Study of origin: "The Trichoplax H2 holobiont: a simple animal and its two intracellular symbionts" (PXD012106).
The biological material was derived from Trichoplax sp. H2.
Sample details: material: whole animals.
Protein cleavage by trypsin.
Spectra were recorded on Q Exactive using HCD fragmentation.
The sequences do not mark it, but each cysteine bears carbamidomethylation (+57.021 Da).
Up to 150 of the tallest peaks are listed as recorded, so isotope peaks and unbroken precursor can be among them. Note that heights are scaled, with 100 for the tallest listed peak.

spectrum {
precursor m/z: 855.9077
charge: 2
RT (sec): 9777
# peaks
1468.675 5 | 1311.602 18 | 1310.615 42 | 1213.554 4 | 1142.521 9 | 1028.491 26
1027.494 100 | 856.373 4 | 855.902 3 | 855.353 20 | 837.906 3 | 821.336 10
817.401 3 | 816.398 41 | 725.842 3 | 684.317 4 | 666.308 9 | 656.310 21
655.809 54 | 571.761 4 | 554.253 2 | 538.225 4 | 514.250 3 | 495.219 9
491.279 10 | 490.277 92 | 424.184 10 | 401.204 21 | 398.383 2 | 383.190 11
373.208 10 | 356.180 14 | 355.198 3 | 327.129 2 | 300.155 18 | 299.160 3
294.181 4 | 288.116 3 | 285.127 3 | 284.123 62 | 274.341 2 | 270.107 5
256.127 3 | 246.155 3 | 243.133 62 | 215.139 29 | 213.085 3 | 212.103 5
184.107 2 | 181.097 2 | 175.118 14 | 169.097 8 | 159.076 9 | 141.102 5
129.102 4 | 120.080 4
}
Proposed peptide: IEGTPADPNPNDPFAR 0.99
PTMs: none; Formula: C74H111N21O26; Calculated mass: 1709.8009 Da; Precursor mass error: -0.0 ppm; Explained intensity: 89%; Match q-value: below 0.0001; Precursor neutral mass: 1709.801 Da; Order not shown by the fragments: I1-E2, P8-N9, P10-D12, P13-F14
Fragment assignments: y9 (1027.494) | y4 (490.277) | int PAD (284.123) | b2 (243.133) | y12^2 (655.809) | y12 (1310.615) | y7 (816.398) | a2 (215.139) | y9 iso1 (1028.491) | y12^2 iso1 (656.310) | b4 (401.204) | b3 (300.155) | y1 (175.118) | b4-H2O (383.190) | a4 (373.208) | y4 iso1 (491.279) | int DPNP (424.184) | y10 (1142.521) | b7-H2O (666.308) | int GT (159.076) | int PADPN (495.219) | int PA (169.097) | int EGT-H2O (270.107) | int PA-CO (141.102) | y14 (1468.675) | int PN (212.103) | y10^2 (571.761) | b7 (684.317) | int PNPND (538.225) | y11 (1213.554) | Imm-F (120.080) | precursor^2 (855.902) | int EGT (288.116) | int DP (213.085) | y9^2 (514.250) | y7 iso1 (817.401) | y2 (246.155) | int PAD iso1 (285.127) | int GTP (256.127) | y14-H2O^2 (725.842) | int DPN (327.129) | int PN-CO (184.107)